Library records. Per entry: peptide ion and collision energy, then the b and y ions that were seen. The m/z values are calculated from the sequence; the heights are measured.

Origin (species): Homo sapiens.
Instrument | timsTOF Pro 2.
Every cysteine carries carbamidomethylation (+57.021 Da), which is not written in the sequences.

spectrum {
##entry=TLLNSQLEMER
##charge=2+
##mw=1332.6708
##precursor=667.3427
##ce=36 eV
892.419[999] y7
1006.462[918] y8
1119.546[901] y9
328.223[897] b3
805.387[897] y6
677.329[665] y5
564.245[501] y4
435.202[489] y3
215.139[481] b2
304.162[465] y2
442.266[465] b4
529.298[412] b5
770.441[396] b7
899.483[265] b8
}

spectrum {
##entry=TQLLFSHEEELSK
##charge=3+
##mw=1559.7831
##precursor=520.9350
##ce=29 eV
666.346[999] y11 2+
609.804[546] y10 2+
456.282[428] b4
734.357[403] y6
553.262[401] y9 2+
436.211[392] y7 2+
605.314[266] y5
476.271[212] y4
1105.516[206] y9
234.145[168] y2
230.114[158] b2
958.448[108] y8
871.416[102] y7
}

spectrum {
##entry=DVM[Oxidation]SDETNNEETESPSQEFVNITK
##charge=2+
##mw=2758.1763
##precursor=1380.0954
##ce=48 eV
475.287[999] y4
1378.685[573] y12
1151.416[511] b10
1022.373[415] b9
1249.642[370] y11
693.240[253] b6
}